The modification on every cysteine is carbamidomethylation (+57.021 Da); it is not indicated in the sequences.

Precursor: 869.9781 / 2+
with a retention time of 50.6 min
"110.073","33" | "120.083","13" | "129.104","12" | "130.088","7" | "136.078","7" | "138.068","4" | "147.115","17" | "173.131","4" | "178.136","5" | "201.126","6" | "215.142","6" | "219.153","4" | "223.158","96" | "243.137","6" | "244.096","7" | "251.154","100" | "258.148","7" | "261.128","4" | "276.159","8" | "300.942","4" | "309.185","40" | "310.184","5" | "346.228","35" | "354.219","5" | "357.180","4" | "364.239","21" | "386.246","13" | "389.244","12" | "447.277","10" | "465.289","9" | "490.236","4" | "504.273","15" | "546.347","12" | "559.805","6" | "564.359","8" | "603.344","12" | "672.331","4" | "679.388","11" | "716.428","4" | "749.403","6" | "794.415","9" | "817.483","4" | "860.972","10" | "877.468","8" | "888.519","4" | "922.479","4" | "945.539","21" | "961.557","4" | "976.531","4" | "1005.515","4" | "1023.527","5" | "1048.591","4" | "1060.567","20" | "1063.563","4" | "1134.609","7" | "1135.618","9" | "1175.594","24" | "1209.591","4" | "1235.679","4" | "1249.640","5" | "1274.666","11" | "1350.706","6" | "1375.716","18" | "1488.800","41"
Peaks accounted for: y1 = 147.115 | y2 = 276.159 | y3 = 389.244 | y4 = 504.273 | y5 = 603.344 | y6 = 716.428 | y7 = 817.483 | y8 = 888.519 | y9 = 945.539 | y10 = 1060.567 | y11 = 1175.594 | y12 = 1274.666 | y13 = 1375.716 | y14 = 1488.800 | b2 = 251.154 | b3 = 364.239 | b4 = 465.289 | b5 = 564.359 | b6 = 679.388 | b7 = 794.415 | b9 = 922.479 | b10 = 1023.527 | b12 = 1235.679 | b13 = 1350.706 | y1-H2O = 129.104 | y1-NH3 = 130.088 | y2-H2O = 258.148 | b3-H2O = 346.228 | b4-H2O = 447.277 | b5-H2O = 546.347 | b10-H2O = 1005.515 | b11-H2O++ = 559.805 | a2 = 223.158 | precursor-H2O++ = 860.972 | internal TV-CO = 173.131 | internal TV = 201.126 | internal LT = 215.142 | internal LE = 243.137 | internal N[+0.9840]GA = 244.096 | imm(H) = 110.073
Suggested sequence: HILTVDN[+0.9840]GATIVDLEK
Certainty: near certain, 99%
Mods: deamidation on N7 | Elemental formula: C76H127N19O27 | Calculated mass: 1737.9149 Da | Mass error: +15.4 ppm | Explained intensity: 79% | Bond coverage: 14 of 15 | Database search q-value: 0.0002 | Protein match: Arginine--tRNA ligase (argS, A0AAW9K761) | Position in protein: 275-290 | Organism: Carnobacterium maltaromaticum | Observed mass: 1737.942 Da

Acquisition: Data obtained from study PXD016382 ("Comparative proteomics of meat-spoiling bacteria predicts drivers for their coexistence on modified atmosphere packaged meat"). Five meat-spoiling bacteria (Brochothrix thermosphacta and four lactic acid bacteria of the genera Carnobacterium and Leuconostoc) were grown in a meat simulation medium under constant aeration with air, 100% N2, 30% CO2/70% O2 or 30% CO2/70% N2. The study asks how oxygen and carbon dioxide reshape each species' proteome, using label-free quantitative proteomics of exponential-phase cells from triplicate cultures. Digestion: trypsin. The peptide ions were fragmented by HCD; the mass spectrometer was Q Exactive HF-X.